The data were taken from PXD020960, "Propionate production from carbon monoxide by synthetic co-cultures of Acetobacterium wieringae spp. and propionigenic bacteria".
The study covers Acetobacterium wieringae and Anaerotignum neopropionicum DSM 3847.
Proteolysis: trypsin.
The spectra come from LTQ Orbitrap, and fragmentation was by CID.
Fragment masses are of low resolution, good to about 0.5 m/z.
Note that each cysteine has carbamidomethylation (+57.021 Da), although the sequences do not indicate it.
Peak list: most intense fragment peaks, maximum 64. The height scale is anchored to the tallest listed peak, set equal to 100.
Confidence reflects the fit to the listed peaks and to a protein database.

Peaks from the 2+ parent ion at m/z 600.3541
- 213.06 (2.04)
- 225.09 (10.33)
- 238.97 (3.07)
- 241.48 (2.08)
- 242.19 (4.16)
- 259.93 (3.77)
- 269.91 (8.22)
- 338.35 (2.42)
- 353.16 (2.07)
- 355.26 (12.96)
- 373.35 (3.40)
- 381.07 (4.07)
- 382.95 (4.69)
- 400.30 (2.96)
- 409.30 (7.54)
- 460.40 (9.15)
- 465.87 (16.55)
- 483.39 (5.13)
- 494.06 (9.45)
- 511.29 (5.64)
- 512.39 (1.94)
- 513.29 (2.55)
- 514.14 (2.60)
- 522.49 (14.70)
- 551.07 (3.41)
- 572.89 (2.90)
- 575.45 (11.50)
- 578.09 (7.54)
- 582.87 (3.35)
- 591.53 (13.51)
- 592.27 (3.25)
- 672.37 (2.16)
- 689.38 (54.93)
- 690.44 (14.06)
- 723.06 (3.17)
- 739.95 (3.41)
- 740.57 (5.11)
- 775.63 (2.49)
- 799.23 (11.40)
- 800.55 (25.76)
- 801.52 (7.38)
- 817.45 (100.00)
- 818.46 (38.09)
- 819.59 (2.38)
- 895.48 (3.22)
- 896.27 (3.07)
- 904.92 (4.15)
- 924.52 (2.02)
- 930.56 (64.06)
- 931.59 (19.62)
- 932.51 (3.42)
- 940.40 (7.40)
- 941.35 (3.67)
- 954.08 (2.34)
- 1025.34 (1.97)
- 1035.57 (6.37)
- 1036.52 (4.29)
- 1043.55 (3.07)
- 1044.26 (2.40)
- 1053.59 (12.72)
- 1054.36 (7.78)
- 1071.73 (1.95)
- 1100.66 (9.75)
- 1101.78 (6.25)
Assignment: VGLLQNDSILK [99%]
Modified residues: none | Formula: C53H94N14O17 | Explained intensity: 70% | Precursor neutral mass: 1198.694 Da
Annotated peaks: y7 817.45; y8 930.56; y6 689.38; y7 M+1 818.46; y8 M+1 931.59; y8++ 465.87; y9++ 522.49; y6 M+1 690.44; precursor-H2O++ 591.53; a4 or y3-H2O 355.26; b10 1053.59; y5 575.45; y10 1100.66; y4 460.40; y7++ 409.30; b9 940.40; b10-H2O 1035.57; y10 M+1 1101.78; b5 511.29; b9 M+1 941.35; y3 373.35; y9 1043.55; y6-NH3 672.37; b5 M+1 512.39